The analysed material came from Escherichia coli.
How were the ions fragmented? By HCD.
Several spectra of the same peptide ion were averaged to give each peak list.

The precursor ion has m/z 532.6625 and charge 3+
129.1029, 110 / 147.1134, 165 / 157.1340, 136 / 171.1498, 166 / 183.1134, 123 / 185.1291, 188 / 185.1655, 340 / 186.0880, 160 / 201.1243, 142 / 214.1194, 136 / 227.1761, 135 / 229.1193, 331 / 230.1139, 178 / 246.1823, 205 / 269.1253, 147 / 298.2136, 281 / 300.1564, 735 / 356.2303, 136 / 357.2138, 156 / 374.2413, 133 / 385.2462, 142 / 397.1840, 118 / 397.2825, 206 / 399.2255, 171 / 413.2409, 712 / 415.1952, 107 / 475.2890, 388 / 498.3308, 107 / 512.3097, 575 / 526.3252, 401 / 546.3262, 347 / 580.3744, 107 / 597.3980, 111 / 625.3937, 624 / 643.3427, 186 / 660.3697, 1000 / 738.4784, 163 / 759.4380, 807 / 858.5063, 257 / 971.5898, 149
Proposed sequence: LDALLVLVVNATQVK
ID confidence: 0.99
Lower-ranked matches: none close
Chemical formula: C73H130N18O21
Matched intensity: 84%
Cleavages seen: 13 of 14
Assignments: 660.3697 -> y6; 759.4380 -> y7; 300.1564 -> b3; 413.2409 -> b4; 625.3937 -> b6; 526.3252 -> b5; 475.2890 -> y4; 546.3262 -> y5; 229.1193 -> b2; 298.2136 -> ALL internal; 858.5063 -> y8; 397.2825 -> ALLV internal; 246.1823 -> y2; 185.1291 -> AL internal; 643.3427 -> y6-NH3; 230.1139 -> TQ internal; 147.1134 -> y1; 738.4784 -> b7; 186.0880 -> NA internal; 357.2138 -> y3-NH3; 971.5898 -> y9; 385.2462 -> a4; 201.1243 -> a2; 356.2303 -> y3-H2O; 157.1340 -> AL-CO internal; 214.1194 -> VN internal; 227.1761 -> LL internal; 374.2413 -> y3; 597.3980 -> a6; 129.1029 -> y1-H2O; 415.1952 -> NATQ internal; 498.3308 -> a5